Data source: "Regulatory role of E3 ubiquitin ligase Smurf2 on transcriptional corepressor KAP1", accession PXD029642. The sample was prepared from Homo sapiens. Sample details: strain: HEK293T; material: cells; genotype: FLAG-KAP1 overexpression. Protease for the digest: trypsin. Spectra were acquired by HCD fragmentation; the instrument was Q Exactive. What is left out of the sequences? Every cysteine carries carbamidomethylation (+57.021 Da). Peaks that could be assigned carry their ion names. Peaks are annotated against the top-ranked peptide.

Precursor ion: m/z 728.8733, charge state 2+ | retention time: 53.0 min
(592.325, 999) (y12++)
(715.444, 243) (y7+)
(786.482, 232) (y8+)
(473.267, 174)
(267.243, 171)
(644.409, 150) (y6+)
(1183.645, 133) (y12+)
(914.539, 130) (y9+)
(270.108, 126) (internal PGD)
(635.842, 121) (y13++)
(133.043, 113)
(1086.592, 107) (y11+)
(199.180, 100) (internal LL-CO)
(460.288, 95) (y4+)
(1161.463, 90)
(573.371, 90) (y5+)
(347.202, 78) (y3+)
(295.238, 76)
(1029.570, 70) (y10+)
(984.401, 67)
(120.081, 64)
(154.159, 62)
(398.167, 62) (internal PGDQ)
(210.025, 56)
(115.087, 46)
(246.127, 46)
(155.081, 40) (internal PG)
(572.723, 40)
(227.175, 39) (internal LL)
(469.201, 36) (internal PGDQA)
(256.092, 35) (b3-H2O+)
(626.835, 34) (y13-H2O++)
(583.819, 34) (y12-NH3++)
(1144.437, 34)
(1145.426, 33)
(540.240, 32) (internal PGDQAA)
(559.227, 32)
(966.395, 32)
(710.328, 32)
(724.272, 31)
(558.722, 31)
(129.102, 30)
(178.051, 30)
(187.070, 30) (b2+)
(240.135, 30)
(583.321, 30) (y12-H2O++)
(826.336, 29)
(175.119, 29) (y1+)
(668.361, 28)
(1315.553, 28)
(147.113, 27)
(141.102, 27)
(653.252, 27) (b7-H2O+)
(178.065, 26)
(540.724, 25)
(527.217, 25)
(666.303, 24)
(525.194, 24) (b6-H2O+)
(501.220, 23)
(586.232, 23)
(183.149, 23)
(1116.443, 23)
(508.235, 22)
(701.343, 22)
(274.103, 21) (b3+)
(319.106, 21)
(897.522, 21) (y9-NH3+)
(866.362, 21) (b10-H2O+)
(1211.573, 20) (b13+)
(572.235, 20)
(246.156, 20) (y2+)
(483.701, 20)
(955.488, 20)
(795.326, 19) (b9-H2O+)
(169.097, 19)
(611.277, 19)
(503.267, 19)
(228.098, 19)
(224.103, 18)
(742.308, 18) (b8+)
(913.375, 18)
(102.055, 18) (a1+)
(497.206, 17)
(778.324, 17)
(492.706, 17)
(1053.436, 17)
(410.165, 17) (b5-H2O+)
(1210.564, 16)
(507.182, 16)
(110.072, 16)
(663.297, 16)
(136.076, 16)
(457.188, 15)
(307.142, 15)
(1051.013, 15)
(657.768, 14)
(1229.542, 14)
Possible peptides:
1. EGSPGDQAAALLTAR 0.99
Calculated mass: 1455.7318 Da
Share of listed intensity explained: 61%
Neutral mass: 1455.732 Da
Order not shown by the fragments: E1-G2